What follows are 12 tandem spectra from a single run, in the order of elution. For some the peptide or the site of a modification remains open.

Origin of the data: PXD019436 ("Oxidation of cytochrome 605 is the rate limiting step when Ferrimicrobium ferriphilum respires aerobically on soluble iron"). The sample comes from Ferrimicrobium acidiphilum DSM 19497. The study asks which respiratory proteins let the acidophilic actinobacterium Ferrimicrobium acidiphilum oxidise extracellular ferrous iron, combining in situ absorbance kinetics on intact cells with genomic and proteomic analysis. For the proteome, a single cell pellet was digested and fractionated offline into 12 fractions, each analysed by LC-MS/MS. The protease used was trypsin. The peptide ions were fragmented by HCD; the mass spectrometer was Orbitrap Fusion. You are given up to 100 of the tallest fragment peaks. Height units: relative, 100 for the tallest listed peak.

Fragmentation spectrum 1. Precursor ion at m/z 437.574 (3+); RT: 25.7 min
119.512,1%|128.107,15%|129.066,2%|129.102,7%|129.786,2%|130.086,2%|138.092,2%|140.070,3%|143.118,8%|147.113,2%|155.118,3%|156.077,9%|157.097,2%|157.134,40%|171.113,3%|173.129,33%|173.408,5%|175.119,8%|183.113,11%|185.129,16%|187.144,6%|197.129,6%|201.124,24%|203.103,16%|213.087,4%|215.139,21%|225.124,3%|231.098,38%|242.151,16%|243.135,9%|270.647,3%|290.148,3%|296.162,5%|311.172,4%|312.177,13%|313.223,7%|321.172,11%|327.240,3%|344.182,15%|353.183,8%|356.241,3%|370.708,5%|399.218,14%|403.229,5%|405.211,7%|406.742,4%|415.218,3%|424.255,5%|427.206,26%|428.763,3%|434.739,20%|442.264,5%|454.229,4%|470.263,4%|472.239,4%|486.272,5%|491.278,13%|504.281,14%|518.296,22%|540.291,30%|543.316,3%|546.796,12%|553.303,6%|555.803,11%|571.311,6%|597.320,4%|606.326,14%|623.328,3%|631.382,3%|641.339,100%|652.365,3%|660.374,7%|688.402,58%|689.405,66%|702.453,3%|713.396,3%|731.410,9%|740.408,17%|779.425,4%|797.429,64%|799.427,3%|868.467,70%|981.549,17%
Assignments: y(1) +H at 156.077 | y(2) +R at 312.177 | y(3) +D at 427.206 | y(4) +I at 540.291 | y(4)^2 at 270.647 | y(5) +T at 641.339 | y(5)^2 at 321.172 | y(6) +V at 740.408 | y(6)^2 at 370.708 | y(7) +G at 797.429 | y(7)^2 at 399.218 | y(8) +A at 868.467 | y(8)^2 at 434.739 | y(9) +L at 981.549 | y(9)^2 at 491.278 | y(10)^2 +E at 555.803 | y(11)^2 +T at 606.326 | b(2) +VT at 201.124 | b(6) at 571.311 | y(5)-H2O at 623.328 | y(7)-H2O at 779.425 | y(10)-H2O^2 at 546.796 | y(11)-H2O^2 at 597.320 | b(2)-H2O at 183.113 | b(6)-H2O at 553.303 | b(7)-H2O at 652.365 | a(2) at 173.129 | a(6) at 543.316 | int AG at 129.066 | int GV-CO at 129.102 | int GV at 157.097 | int LA-CO at 157.134 | int LA at 185.129 | int TI-CO at 187.144 | int TI-H2O at 197.129 | int TE-CO at 203.103 | int TE-H2O at 213.087 | int TI at 215.139 | int EL-H2O at 225.124 | int TE at 231.098 | int LAG at 242.151 | int EL at 243.135 | int TEL at 344.182 | int TELA at 415.218 | int TIDR at 486.272
Plausible peptides:
1) VTELAGVTIDRH (99%)
Bond coverage: 11 of 11

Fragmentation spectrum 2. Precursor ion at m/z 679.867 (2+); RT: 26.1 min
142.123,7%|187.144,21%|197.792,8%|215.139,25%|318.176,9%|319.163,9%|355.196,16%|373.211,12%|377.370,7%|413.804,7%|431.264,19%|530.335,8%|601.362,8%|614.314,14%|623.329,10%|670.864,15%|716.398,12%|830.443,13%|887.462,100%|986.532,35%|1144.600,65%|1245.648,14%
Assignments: y(3) +NGK at 318.176 | y(4) +L at 431.264 | y(5) +V at 530.335 | y(7) +N(deam)A at 716.398 | y(8) +N at 830.443 | y(9) +G at 887.462 | y(10) +V at 986.532 | y(12) +GT at 1144.600 | y(13) +T at 1245.648 | y(13)^2 at 623.329 | b(2) +IT at 215.139 | b(4) +GT at 373.211 | b(4)-H2O at 355.196 | a(2) at 187.144 | p-H2O^2 at 670.864
Plausible peptides:
1) ITGTVGNN(deam)AVLNGK (90%)
2) ITGTVGN(deam)NAVLNGK (5%)
The site of the modification is ambiguous.
Bond coverage: 9 of 13

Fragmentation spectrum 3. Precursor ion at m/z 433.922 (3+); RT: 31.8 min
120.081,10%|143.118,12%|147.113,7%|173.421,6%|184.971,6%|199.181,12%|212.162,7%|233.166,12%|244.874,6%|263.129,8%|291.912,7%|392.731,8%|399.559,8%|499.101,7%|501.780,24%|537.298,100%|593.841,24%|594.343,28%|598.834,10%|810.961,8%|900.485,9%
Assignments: y(6)^2 at 392.731 | y(8)^2 +FA at 501.780 | y(9)^2 +A at 537.298 | y(10)^2 +L at 593.841 | a(2) at 199.181 | F immonium at 120.081 | y(10)^2 isotope at 594.343
Plausible peptides:
1) LLAFALRPQ(deam)NR (55%)
2) LLAFALRPQN(deam)R (30%)
The site of the modification is ambiguous.

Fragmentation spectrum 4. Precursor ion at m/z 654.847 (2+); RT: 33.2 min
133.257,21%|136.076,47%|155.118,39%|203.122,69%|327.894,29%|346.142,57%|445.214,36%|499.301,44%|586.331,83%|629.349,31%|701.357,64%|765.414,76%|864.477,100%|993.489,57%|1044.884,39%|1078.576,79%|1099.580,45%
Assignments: y(6) at 765.414 | y(7) +V at 864.477 | y(9) +DV at 1078.576 | b(3) +VMD at 346.142 | b(4) +V at 445.214 | a(2) at 203.122 | Y immonium at 136.076
Plausible peptides:
1) VMDVVYQ(deam)VNLK (60%)
2) VMDVVYQVN(deam)LK (20%)
The site of the modification is ambiguous.

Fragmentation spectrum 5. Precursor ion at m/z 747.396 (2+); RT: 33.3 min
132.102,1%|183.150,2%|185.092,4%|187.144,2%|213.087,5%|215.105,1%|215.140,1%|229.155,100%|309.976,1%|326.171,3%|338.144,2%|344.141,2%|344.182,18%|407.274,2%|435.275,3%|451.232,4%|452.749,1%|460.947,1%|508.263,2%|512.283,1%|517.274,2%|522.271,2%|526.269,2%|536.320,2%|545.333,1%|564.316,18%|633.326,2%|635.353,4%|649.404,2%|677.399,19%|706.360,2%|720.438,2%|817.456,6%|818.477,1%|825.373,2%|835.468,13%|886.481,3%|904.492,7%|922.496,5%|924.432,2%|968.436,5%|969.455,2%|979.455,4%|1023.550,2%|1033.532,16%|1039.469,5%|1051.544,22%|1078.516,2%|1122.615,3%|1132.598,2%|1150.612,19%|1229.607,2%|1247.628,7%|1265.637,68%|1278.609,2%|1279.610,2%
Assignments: y(1) +L at 132.102 | y(2) +P at 229.155 | y(3) +D at 344.182 | b(4) at 435.275 | b(5) +E at 564.316 | b(6) +L at 677.399 | b(8) +AS at 835.468 | b(9) +S at 922.496 | b(10) +E at 1051.544 | b(10)^2 at 526.269 | b(11) +V at 1150.612 | b(12) +D at 1265.637 | b(12)^2 at 633.326 | y(3)-H2O at 326.171 | b(8)-H2O at 817.456 | b(9)-H2O at 904.492 | b(9)-H2O^2 at 452.749 | b(10)-H2O at 1033.532 | b(10)-H2O^2 at 517.274 | b(11)-H2O at 1132.598 | b(12)-H2O at 1247.628 | a(4) at 407.274 | a(5) at 536.320 | a(6) at 649.404 | a(10) at 1023.550 | a(11) at 1122.615 | int DP-CO at 185.092 | int DP at 213.087 | int VD at 215.105 | int AHE at 338.144 | int LAHE at 451.232
Plausible peptides:
1) ILAHELASSEVDPL (99%)
Bond coverage: 9 of 13

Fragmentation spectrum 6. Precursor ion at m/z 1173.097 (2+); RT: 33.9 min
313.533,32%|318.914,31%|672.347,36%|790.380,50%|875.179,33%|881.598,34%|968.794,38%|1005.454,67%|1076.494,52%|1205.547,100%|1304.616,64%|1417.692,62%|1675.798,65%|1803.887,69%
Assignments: y(6) at 790.380 | y(8) +SQ at 1005.454 | y(9) +A at 1076.494 | y(10) +E at 1205.547 | y(11) +V at 1304.616 | y(12) +L at 1417.692 | y(14) +EE at 1675.798 | y(15) +K at 1803.887
Plausible peptides:
1) LDTIVKEELVEASQPYEQ(deam)PR (80%)

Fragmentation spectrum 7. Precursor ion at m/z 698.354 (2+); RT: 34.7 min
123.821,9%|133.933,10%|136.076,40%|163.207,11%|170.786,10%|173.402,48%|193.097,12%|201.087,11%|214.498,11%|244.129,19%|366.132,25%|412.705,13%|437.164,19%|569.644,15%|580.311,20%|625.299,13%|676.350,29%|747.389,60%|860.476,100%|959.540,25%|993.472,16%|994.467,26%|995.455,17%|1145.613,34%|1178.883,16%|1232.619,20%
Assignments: y(6) at 676.350 | y(7) +A at 747.389 | y(8) +L at 860.476 | y(9) +V at 959.540 | y(11) +DA at 1145.613 | y(12) +S at 1232.619 | b(3) +YSD at 366.132 | b(4) +A at 437.164 | Y immonium at 136.076
Plausible peptides:
1) YSDAVLATLQ(deam)DAK (90%)
Bond coverage: 7 of 12

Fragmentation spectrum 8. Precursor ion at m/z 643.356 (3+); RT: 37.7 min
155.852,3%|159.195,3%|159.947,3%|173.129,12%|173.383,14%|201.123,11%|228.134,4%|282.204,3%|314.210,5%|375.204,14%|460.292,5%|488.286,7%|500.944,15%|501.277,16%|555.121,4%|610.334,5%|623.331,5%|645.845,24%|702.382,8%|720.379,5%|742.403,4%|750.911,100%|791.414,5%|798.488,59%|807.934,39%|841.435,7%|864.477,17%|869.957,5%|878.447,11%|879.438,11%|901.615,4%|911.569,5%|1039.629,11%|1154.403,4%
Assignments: y(11)^2 at 645.845 | y(12)^2 +I at 702.382 | y(13)^2 +P at 750.911 | y(14)^2 +N at 807.934 | y(15)^2 +L at 864.477 | b(2) +SL at 201.123 | b(3) +L at 314.210 | y(13)-NH3^2 at 742.403 | a(2) at 173.129 | int LN at 228.134
Plausible peptides:
1) SLLNPIGINC(cam)IRPFGTR (90%)
Bond coverage: 5 of 16

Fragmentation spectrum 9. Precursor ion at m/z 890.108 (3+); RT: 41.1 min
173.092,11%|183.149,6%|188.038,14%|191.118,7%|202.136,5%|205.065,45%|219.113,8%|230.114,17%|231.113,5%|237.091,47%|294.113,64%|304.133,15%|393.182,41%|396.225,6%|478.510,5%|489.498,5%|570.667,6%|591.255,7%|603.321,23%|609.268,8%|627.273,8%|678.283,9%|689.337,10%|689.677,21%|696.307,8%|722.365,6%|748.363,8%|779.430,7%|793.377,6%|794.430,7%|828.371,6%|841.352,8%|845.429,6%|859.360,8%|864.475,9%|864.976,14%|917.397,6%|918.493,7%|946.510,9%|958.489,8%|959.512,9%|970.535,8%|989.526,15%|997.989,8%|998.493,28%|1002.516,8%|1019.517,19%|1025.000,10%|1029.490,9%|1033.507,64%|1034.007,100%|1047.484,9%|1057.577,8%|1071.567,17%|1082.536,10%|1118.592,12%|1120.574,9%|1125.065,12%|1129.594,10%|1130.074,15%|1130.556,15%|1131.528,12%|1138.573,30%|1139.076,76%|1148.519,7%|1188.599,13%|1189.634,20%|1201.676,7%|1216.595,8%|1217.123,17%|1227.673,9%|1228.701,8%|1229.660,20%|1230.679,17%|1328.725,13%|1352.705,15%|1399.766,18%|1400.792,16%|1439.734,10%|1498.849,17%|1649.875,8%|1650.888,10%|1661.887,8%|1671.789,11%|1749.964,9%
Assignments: y(2) +M(ox)A at 237.091 | y(3) +G at 294.113 | y(4) +V at 393.182 | y(6) +PI at 603.321 | b(2) +FA at 219.113 | b(6) at 627.273 | b(10) at 1047.484 | b(11) +T at 1148.519 | b(20)^2 at 997.989 | b(21)^2 +A at 1033.507 | b(23)^2 +PI at 1138.573 | y(2)-CH4SO at 173.092 | y(3)-CH4SO at 230.114 | y(15)-CH4SO at 1399.766 | y(24)-NH3^2 at 1188.599 | b(6)-H2O at 609.268 | b(7)-H2O at 696.307 | b(8)-H2O at 859.360 | b(21)-NH3^2 at 1025.000 | b(23)-NH3^2 at 1130.074 | a(2) at 191.118 | int VGM(ox) at 304.133 | int PLNA at 396.225 | b(21)^2 isotope at 1034.007 | b(23)^2 isotope at 1139.076
Plausible peptides:
1) FAGSTYSYGITGLSGAHPLNAPIVGM(ox)A (90%)
Bond coverage: 9 of 26

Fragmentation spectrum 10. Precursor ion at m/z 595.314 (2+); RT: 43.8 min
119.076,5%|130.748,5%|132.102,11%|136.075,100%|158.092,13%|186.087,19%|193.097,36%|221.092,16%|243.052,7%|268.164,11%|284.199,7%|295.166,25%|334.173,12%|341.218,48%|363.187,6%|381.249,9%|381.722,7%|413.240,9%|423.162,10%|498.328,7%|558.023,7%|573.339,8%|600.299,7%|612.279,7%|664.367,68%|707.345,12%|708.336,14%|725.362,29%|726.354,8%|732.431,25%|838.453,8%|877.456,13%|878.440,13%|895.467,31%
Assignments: y(1) +L at 132.102 | y(2) +Y at 295.166 | y(7) at 732.431 | b(2) +NA at 186.087 | b(8) at 612.279 | b(9) +L at 725.362 | b(10) +L at 838.453 | b(11) +G at 895.467 | b(9)-H2O at 707.345 | b(9)-NH3 at 708.336 | b(11)-H2O at 877.456 | b(11)-NH3 at 878.440 | a(2) at 158.092 | int GY-CO at 193.097 | int GY at 221.092 | int PGL at 268.164 | int GLL at 284.199 | int GLLG at 341.218 | int PGLL at 381.249 | Y immonium at 136.075
Plausible peptides:
1) NAGGSAPGLLGYL (99%)
Bond coverage: 7 of 12

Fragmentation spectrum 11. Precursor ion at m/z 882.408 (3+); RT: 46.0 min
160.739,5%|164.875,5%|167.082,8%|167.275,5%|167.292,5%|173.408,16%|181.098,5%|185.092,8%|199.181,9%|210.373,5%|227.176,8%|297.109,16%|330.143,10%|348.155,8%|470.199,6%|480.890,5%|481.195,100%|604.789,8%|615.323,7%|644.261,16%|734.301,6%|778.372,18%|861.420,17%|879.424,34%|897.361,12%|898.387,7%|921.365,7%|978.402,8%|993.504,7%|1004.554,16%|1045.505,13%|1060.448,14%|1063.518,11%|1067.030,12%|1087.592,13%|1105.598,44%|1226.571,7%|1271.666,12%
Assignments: y(2) +YD at 297.109 | y(4) +PS at 481.195 | y(5) +Y at 644.261 | y(8) +GGY at 921.365 | b(2) +LL at 227.176 | b(9) at 1004.554 | b(10) +T at 1105.598 | b(10)-H2O at 1087.592 | b(12)-H2O at 1271.666 | a(2) at 199.181 | int PS-H2O at 167.082 | int PS at 185.092 | int PSY at 348.155
Plausible peptides:
1) LLPPFATTYTPSYSGAGGGYYPSYD (90%)
Bond coverage: 7 of 24

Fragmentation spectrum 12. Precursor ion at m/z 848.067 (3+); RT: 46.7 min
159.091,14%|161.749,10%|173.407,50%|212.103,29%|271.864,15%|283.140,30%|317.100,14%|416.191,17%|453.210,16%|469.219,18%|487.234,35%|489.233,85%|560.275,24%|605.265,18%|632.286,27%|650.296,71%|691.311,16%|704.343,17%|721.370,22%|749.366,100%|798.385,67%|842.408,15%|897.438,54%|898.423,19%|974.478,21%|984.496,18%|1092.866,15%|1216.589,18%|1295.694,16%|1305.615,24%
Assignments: y(5) at 489.233 | y(6) +A at 560.275 | b(4) at 416.191 | b(5) +A at 487.234 | b(6) +Y at 650.296 | b(7) +V at 749.366 | b(10) +PGA at 974.478 | b(5)-H2O at 469.219 | b(6)-H2O at 632.286 | a(7) at 721.370 | int PN at 212.103 | int APN at 283.140 | W immonium at 159.091
Plausible peptides:
1) SAWAAYVPGAFPDNVVSYSAPNAST (90%)
Bond coverage: 7 of 24